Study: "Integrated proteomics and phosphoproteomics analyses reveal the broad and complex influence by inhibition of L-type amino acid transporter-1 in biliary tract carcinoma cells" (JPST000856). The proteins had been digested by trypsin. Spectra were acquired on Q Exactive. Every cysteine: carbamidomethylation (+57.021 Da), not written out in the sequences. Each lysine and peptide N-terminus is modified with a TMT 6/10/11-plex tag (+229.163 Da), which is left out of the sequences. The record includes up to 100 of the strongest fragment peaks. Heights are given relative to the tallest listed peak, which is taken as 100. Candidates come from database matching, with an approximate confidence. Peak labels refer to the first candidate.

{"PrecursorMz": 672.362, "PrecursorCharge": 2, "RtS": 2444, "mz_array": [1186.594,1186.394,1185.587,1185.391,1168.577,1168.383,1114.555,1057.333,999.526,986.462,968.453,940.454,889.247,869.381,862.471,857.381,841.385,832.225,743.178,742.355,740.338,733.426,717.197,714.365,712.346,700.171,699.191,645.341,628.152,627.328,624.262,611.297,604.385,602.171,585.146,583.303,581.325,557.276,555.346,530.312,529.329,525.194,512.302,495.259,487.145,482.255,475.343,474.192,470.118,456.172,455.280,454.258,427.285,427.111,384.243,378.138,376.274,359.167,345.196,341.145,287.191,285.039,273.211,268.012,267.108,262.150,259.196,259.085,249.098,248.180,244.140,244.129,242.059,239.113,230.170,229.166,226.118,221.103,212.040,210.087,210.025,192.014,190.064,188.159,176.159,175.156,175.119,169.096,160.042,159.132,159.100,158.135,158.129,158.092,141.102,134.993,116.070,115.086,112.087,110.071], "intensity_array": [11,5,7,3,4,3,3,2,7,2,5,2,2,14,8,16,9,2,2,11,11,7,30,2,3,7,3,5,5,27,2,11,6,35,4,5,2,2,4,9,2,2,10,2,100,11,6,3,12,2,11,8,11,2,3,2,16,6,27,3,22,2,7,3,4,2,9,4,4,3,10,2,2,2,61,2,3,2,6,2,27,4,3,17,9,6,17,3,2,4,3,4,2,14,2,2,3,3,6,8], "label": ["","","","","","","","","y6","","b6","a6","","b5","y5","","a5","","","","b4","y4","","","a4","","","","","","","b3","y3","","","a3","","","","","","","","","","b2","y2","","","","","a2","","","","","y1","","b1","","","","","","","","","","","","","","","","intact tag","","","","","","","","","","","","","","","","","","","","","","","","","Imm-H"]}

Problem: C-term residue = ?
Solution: Lysine (K)

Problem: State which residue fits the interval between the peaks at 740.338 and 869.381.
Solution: For a gap of 129.043, the match is glutamate (E), with residue mass 129.043.

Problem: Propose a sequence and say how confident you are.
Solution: N(deam)HEEEVK, very strong, 99%

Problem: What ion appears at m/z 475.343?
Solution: The signal at m/z 475.343 is annotated y2: the last 2 residues (VK), charge 1+.

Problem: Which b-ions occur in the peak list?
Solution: b1, b2, b3, b4, b5 and b6.